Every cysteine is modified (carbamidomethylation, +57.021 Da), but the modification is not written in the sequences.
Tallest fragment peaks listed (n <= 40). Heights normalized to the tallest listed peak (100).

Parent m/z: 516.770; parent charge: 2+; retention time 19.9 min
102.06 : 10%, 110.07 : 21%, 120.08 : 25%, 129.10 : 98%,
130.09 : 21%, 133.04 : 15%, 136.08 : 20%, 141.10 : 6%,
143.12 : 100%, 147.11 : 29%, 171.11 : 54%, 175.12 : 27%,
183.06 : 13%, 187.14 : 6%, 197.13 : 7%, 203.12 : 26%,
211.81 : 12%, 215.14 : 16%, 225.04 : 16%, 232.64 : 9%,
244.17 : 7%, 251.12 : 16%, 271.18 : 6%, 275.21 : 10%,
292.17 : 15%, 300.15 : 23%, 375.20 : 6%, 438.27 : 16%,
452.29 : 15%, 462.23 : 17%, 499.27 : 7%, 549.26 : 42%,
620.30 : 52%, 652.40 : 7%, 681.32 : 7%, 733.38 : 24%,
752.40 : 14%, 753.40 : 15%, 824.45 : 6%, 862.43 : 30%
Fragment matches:
102.06	Imm-E
129.10	y1-H2O
130.09	y1-NH3
143.12	a2
147.11	y1
171.11	b2
300.15	b3
375.20	y3
462.23	y4
549.26	y5
620.30	y6
733.38	y7
862.43	y8
Possible sequences:
  AVELASSNNK - confident, 99%
Monoisotopic mass: 1031.5247 Da
Matched intensity: 59%
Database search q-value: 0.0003
From protein: Ferrous iron transport protein B (feoB1, Q18BZ8)
Taxon: Clostridioides difficile
Precursor neutral mass: 1031.525 Da
Stretches of unproven order: A1-V2

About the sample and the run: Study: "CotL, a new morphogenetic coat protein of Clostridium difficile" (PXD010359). The sample comes from Clostridioides difficile 630. Recorded for this sample: strain: 630; material: spores; extract: total spore proteins, urea 8 M. The digestion used trypsin. MS instrument: Q Exactive HF | fragmentation: HCD.